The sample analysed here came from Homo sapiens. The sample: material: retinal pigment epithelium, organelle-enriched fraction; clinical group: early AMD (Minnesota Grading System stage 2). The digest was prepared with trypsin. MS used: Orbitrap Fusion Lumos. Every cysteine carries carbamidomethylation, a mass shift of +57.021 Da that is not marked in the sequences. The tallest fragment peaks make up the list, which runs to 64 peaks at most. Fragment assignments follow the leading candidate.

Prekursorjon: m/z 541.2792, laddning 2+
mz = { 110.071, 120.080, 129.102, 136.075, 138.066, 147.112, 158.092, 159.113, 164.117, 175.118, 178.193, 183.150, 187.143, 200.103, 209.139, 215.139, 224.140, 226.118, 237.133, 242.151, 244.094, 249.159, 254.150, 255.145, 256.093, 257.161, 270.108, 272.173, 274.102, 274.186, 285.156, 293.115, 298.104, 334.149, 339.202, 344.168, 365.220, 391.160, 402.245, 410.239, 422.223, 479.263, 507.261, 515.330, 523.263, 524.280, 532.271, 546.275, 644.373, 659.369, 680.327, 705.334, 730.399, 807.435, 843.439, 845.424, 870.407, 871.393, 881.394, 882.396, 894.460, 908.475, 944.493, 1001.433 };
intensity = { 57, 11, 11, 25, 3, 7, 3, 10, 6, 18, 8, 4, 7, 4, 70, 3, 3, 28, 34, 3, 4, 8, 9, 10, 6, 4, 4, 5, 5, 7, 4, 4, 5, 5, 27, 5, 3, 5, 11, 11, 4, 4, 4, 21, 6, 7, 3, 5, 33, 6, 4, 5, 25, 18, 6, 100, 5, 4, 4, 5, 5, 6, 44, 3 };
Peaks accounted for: y1 at 175.118, y4 at 546.275, y5 at 659.369, y6 at 730.399, y7 at 845.424, y8 at 944.493, b2 at 237.133, y1-NH3 at 158.092, y2-NH3 at 344.168, b3-H2O at 334.149, a2 at 209.139, prec-H2O++ at 532.271, immonium H at 110.071
Interpretation: HVDALNAWR
ID confidence: 99%
Runners-up: none found
Mods: none
Chemical formula: C48H72N16O13
Monoisotopic mass: 1080.5465 Da
Error: -2.4 ppm
Explained intensity: 48%
Cleavages seen: 6 of 8
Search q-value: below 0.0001
From protein: Protein O-mannosyl-transferase TMTC4 (TMTC4, Q5T4D3)
Residues: 600-608
Species: Homo sapiens
Observed mass: 1080.544 Da
Residues whose order the peaks leave open: N6-W8
Probably co-isolated: GDTYELQVR (2+), giving b3 at 274.102, y2 at 274.186, y3 at 402.245, y4 at 515.330, y5 at 644.373, y6 at 807.435, y7 at 908.475